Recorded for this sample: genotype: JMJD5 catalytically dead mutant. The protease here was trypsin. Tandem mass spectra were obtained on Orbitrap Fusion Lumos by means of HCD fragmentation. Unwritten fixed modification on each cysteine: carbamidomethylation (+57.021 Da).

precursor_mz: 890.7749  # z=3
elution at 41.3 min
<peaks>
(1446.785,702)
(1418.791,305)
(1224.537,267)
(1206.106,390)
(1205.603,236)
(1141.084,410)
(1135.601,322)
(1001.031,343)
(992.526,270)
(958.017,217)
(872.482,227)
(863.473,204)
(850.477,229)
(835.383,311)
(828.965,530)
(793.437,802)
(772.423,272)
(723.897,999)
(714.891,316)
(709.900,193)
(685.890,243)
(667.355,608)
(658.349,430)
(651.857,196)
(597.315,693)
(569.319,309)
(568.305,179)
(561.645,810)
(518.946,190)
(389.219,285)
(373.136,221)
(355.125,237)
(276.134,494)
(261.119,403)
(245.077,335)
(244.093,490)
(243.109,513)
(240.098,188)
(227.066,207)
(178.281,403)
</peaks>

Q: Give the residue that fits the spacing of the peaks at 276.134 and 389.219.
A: That is a gap of 113.085, so it matches leucine or isoleucine (L/I) (residue mass 113.084).

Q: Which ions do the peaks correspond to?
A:
- 261.119: y2
- 1224.537: y11
- 276.134: b2
- 389.219: b3
- 597.315: b5
- 850.477: b7
- 1135.601: b10
- 568.305: b10++
- 667.355: b12++
- 1446.785: b13
- 723.897: b13++
- 772.423: b14++
- 828.965: b15++
- 872.482: b16++
- 1141.084: b21++
- 1205.603: b22++
- 243.109: y2-H2O
- 244.093: y2-NH3
- 373.136: y3-NH3
- 658.349: b12-H2O++
- 714.891: b13-H2O++
- 863.473: b16-H2O++
- 958.017: b18-NH3++
- 1001.031: b19-H2O++
- 569.319: a5
- 1418.791: a13
- 227.066: internal DE-H2O
- 245.077: internal DE
- 1206.106: b22++ isotope

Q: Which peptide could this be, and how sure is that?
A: FQLAHPRSPTPTLPLSTSSFDEQN
Conf.: firm, 99%

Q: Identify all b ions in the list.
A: b2, b3, b5, b7, b10, b12, b13, b14, b15, b16, b21 and b22.

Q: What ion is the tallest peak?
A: The m/z 723.897 peak is b13++, meaning the first 13 residues (FQLAHPRSPTPTL), charge 2+.

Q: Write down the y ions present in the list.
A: y2 and y11.